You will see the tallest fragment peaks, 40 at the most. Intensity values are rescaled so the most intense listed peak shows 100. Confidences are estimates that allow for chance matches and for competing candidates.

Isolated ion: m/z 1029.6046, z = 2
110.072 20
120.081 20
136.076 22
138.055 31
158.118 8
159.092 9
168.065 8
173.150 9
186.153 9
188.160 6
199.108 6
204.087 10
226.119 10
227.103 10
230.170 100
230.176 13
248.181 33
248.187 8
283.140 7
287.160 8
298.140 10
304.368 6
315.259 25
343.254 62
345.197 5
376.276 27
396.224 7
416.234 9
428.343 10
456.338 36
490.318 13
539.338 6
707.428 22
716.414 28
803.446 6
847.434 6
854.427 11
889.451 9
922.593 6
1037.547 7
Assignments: 136.076 -> Y immonium, 230.170 -> cleaved tag, 283.140 -> PQG internal, 315.259 -> a1, 343.254 -> b1, 376.276 -> y1, 396.224 -> LPQG internal, 428.343 -> a2, 456.338 -> b2, 490.318 -> y2, 716.414 -> y4, 803.446 -> y5, 922.593 -> b7, 1037.547 -> y7
Putative peptide: [TMT6plex]-LLPQGLAVYASPENK[TMT6plex], probability 99%
Calculated monoisotopic mass: 2057.1927 Da
Precursor error: +1.0 ppm
Bond coverage: 8 of 14
From protein: Large ribosomal subunit protein bL9m (MRPL9, Q9BYD2)
Protein's organism: Homo sapiens
Measured neutral mass: 2057.195 Da
Order taken from the database: P3-A7, Y9-A10, P12-E13

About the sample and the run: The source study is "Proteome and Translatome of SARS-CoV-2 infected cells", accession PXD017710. The sample was taken from Homo sapiens. Sample details: run type: fraction series; material: cells; fraction: 6. enzyme=trypsin. MS/MS on Q Exactive HF, fragmentation by HCD.